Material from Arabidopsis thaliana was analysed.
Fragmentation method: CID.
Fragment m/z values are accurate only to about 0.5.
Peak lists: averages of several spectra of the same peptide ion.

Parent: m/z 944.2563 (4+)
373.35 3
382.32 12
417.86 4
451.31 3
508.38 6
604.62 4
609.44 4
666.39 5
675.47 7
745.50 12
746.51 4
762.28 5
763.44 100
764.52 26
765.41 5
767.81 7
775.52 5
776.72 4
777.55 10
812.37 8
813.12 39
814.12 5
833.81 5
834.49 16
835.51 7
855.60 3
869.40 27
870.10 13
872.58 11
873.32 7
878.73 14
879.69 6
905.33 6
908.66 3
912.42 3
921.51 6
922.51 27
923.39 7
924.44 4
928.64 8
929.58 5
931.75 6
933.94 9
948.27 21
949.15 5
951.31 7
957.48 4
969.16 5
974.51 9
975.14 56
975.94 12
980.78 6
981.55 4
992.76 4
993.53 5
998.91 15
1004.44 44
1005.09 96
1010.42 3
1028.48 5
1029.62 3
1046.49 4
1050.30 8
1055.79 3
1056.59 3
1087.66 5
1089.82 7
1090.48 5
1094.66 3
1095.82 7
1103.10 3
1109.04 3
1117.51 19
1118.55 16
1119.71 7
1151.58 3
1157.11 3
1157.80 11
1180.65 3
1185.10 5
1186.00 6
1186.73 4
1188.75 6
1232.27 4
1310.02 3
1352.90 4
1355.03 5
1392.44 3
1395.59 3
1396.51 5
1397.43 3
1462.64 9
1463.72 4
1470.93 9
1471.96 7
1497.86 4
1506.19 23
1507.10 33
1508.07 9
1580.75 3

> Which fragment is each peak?
mz,ion
451.31,y1 +K(+304.21)
508.38,y2 +G
609.44,y3 +T
666.39,y4 +G
763.44,y5 +P
382.32,y5^2+
834.49,y6 +A
675.47,b4
1087.66,b8
1462.64,b11 +FID
948.27,b12^2+ +K(+304.21)
1188.75,b17^2+
1232.27,b18^2+ +S
1470.93,b23^2+
1506.19,b24^2+ +A
745.50,y5-H2O
974.51,y8-H2O
764.52,y5 isotope
835.51,y6 isotope
1463.72,b11 isotope

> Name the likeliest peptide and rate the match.
(+304.21)-DLAAPTDVFIDK(+304.21)PPTGESSTMSAAPGTGK(+304.21), 99%

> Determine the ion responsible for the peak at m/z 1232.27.
The signal at m/z 1232.27 corresponds to b18^2+, namely the first 18 residues (DLAAPTDVFIDKPPTGES), charge 2+.

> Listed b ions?
b4, b8, b11, b12, b17, b18, b23 and b24.